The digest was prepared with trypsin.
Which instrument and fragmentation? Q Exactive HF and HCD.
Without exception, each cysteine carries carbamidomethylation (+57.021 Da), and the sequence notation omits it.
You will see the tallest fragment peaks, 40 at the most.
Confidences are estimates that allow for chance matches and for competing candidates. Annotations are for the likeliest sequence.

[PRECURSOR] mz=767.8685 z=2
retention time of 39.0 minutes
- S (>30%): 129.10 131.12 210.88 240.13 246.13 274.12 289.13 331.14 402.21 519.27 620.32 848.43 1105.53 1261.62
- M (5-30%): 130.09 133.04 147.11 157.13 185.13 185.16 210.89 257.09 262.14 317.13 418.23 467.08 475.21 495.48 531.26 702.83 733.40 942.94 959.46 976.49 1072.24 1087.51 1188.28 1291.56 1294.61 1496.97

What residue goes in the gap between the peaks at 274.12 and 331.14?
Gap: 57.02 | Match: glycine (G) | Residue mass: 57.02

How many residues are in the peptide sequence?
Residue count: 14.

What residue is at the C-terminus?
The residue is lysine (K).

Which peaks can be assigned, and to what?
mz,ion
147.11,y1 +K
262.14,y2 +D
418.23,y4 +GV
519.27,y5 +T
620.32,y6 +T
733.40,y7 +L
848.43,y8 +D
976.49,y9 +Q
1105.53,y10 +E
1261.62,y12 +GV
274.12,b2 +LC
331.14,b3 +G
129.10,y1-H2O
130.09,y1-NH3
959.46,y9-NH3
1087.51,y10-H2O
246.13,a2
317.13,int. CGV
133.04,Imm-C(cam)

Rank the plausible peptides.
* LCGVEQDLTTGVDK (firm)

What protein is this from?
Syntaxin-binding protein 1-like isoform X1 (LOC116303454, A0A6P8IPR0, Actinia tenebrosa), residues 361 to 374.